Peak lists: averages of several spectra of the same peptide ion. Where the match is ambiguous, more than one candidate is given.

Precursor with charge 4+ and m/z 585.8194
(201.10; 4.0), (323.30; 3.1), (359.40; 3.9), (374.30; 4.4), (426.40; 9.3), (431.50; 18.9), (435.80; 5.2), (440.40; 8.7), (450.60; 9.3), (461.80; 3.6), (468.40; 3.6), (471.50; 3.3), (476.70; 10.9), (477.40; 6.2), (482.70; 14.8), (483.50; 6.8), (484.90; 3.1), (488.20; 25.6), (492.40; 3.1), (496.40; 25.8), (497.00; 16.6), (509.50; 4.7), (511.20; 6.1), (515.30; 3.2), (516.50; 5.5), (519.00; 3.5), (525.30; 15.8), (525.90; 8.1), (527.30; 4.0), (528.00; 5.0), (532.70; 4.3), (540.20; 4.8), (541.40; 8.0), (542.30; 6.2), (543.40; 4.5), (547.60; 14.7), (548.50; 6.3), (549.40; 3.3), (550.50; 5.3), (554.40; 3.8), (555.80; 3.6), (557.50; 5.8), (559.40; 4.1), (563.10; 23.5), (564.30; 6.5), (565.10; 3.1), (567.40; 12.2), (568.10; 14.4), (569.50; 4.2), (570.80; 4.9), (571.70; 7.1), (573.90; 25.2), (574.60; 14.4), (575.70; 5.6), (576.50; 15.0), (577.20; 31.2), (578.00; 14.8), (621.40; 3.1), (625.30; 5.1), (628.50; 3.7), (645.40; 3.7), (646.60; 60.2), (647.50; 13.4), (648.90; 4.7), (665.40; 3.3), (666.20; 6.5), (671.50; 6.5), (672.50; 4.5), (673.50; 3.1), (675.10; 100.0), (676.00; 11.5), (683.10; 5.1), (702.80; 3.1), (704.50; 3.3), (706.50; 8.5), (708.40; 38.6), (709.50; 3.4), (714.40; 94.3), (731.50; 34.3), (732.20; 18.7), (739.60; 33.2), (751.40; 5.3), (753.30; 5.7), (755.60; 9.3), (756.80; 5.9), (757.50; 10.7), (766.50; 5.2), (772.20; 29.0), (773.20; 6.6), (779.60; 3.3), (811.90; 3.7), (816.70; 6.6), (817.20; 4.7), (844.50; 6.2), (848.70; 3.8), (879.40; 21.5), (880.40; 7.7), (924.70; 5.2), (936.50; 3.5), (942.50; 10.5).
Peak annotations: {"675.10": "y13++", "714.40": "y20+++", "646.60": "y12++", "731.50": "y14++", "573.90": "b11++", "879.40": "b8", "431.50": "y12+++ or b8-H2O++", "497.00": "b9++", "525.30": "b10++", "450.60": "y13+++", "755.60": "b14++", "440.40": "b8++", "541.40": "y10++", "880.40": "b8 isotope", "374.30": "y3", "201.10": "b2", "645.40": "y6"}
Plausible peptides: {"AEEEHLGILGPLIHADVGDKVK": "99%"}
Modified residues: none | Formula: C104H170N28O33 | Calculated monoisotopic mass: 2339.2485 Da

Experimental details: This one is from Rattus norvegicus. Dissociation method: CID. Fragment m/z values are accurate only to about 0.5.